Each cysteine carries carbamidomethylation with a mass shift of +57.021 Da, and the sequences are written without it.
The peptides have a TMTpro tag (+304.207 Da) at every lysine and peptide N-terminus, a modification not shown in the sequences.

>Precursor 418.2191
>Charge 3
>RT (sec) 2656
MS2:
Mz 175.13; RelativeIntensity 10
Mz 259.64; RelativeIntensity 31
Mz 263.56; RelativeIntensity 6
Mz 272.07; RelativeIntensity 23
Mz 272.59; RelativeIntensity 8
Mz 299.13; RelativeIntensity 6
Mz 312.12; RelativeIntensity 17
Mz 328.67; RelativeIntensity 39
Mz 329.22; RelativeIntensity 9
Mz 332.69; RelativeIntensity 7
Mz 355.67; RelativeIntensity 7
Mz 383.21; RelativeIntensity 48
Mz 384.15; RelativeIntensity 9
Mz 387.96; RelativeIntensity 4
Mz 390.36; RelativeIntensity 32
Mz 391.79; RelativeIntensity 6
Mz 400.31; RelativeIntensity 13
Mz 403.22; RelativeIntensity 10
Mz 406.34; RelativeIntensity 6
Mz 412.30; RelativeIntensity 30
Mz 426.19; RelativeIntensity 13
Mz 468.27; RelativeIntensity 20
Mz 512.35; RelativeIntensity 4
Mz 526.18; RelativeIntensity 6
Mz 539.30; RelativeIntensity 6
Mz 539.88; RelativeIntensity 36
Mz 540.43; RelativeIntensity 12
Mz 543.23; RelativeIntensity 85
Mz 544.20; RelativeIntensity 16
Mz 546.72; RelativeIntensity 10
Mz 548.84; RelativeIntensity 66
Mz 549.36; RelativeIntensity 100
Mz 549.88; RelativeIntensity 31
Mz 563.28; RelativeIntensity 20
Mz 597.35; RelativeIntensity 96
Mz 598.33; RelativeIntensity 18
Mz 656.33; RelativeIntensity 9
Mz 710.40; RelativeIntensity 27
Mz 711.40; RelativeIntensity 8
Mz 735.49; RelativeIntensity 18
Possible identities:
1) YEICAHR	0.99
Molecular formula: C48[13C]7H86N14[15N]2O15S; Explained intensity: 55%; Cleavages seen: 6 of 6; Measured neutral mass: 1251.635 Da
Ion assignments: 175.13 -> y1+, 312.12 -> y2+, 383.21 -> y3+, 543.23 -> y4+, 272.07 -> y4++, 656.33 -> y5+, 328.67 -> y5++, 468.27 -> b1+, 597.35 -> b2+, 299.13 -> b2++, 710.40 -> b3+, 355.67 -> b3++, 539.88 -> b6++, 526.18 -> y4-NH3+, 412.30 -> precursor-H2O+++, 384.15 -> y3+ isotope, 544.20 -> y4+ isotope, 598.33 -> b2+ isotope, 711.40 -> b3+ isotope

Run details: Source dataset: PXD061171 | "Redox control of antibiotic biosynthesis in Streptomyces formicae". Sample origin: Streptomyces formicae. Conditions of this sample: material: whole-cell biomass; medium: SFM agar; time: 5 days growth. Proteolysis was carried out with trypsin. Note that the data were acquired on Orbitrap Eclipse with CID fragmentation. Fragment tolerance: 0.5 m/z.